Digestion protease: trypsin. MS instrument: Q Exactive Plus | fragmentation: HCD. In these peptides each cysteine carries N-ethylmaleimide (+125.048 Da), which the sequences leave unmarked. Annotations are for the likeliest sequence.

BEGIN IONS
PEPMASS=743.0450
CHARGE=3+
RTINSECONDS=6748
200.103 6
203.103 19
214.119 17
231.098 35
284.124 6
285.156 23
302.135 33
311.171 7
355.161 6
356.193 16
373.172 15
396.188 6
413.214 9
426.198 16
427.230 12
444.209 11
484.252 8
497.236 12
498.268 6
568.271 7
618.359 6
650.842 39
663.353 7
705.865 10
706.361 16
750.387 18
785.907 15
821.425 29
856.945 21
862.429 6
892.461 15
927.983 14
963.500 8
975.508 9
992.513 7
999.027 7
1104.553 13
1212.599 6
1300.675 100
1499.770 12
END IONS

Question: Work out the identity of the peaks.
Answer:
| m/z | ion |
|---|---|
| 1300.675 | y11 |
| 650.842 | y11^2 |
| 231.098 | b2 |
| 302.135 | b3 |
| 821.425 | y15^2 |
| 285.156 | int. AAAA |
| 856.945 | y16^2 |
| 203.103 | a2 |
| 750.387 | y13^2 |
| 214.119 | int. AAA |
| 706.361 | y12-17^2 |
| 426.198 | b5-18 |
| 785.907 | y14^2 |
| 892.461 | y17^2 |
| 373.172 | b4 |
| 927.983 | y18^2 |
| 1104.553 | y9 |
| 497.236 | b6-18 |
| 1499.770 | y13 |
| 444.209 | b5 |
| 705.865 | y12-18^2 |
| 975.508 | y8 |
| 963.500 | y19^2 |
| 999.027 | y20^2 |
| 568.271 | b7-18 |
| 862.429 | y7 |
| 355.161 | b4-18 |
| 284.124 | b3-18 |
| 200.103 | int. AQ |
| 618.359 | y5 |

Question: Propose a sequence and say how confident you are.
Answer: TEAAAAAAAAQPVEIDESKIDR
P(correct): 99%

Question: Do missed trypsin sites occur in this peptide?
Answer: Missed sites: 1, after K19.

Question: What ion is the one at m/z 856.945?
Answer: The m/z 856.945 peak is y16^2, meaning the last 16 residues (AAAAQPVEIDESKIDR), charge 2+.

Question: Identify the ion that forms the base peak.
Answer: The identity of the m/z 1300.675 peak is y11: the last 11 residues (PVEIDESKIDR), charge 1+.